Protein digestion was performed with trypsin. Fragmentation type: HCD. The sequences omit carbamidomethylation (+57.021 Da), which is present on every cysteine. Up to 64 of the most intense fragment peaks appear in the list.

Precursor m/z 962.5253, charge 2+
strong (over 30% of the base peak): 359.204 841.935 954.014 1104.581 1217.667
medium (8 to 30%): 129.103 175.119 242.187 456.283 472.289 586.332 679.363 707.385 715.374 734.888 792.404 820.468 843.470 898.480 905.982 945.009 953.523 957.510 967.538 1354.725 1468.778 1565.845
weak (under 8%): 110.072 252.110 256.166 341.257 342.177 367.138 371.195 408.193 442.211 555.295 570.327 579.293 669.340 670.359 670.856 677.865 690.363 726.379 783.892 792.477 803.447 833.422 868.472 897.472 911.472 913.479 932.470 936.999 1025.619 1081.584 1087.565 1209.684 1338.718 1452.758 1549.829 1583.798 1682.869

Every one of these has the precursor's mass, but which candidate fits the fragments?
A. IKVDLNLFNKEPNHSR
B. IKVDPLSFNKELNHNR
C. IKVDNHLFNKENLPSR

C, peptide IKVDNHLFNKENLPSR. Ion matches (b and y): 12 for A, 11 for B and 30 for C.

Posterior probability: 99%
Ions assigned: 110.072 is immonium H; 175.119 is y1; 242.187 is b2; 252.110 is NH internal; 341.257 is b3; 342.177 is y3-NH3; 359.204 is y3; 367.138 is DNH internal; 456.283 is b4; 472.289 is y4; 570.327 is b5; 586.332 is y5; 677.865 is y11++; 690.363 is b6-NH3; 707.385 is b6; 715.374 is y6; 726.379 is y12-NH3++; 734.888 is y12++; 783.892 is y13-NH3++; 792.404 is y13++; 792.477 is a7; 803.447 is b7-NH3; 820.468 is b7; 833.422 is y14-NH3++; 841.935 is y14++; 843.470 is y7; 897.472 is y15-NH3++; 905.982 is y15++; 953.523 is p-H2O++; 954.014 is p-NH3++; 957.510 is y8; 967.538 is b8; 1081.584 is b9; 1087.565 is y9-NH3; 1104.581 is y9; 1209.684 is b10; 1217.667 is y10; 1338.718 is b11; 1354.725 is y11; 1452.758 is b12; 1468.778 is y12; 1565.845 is b13; 1583.798 is y13; 1682.869 is y14